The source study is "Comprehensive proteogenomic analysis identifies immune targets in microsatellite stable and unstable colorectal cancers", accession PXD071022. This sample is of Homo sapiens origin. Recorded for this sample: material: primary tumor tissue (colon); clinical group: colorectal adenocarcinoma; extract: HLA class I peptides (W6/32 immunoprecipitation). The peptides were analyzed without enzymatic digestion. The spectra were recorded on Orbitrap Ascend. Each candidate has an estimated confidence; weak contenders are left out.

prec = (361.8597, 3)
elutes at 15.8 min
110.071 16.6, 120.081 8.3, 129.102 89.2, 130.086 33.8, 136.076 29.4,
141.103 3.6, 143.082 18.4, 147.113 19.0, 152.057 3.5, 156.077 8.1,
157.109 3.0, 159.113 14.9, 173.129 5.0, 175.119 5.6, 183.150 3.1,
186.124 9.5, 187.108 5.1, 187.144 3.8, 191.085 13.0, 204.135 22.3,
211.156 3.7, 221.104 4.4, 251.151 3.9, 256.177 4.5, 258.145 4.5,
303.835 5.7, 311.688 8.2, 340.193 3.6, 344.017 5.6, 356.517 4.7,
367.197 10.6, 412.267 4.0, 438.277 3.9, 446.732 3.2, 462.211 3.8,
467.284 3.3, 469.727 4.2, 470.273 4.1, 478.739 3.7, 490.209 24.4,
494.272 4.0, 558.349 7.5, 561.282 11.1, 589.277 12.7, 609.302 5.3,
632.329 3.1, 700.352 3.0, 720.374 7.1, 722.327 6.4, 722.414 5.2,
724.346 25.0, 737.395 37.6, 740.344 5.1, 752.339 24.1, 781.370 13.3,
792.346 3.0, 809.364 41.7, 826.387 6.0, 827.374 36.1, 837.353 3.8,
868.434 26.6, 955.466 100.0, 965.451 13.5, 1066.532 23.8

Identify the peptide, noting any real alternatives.
KSMDRVYGK (near certain, 99%)

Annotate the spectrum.
y1-H2O (129.102); y1-NH3 (130.086); Imm-Y (136.076); y1 (147.113); y2-H2O (186.124); y2-NH3 (187.108); y2 (204.135); y5 2+ (311.688); y3 (367.197); y8-NH3 2+ (469.727); internal SMDR (490.209); b6-NH3 (700.352); y6-NH3 (720.374); y6 (737.395); y7 (868.434); y8 (955.466)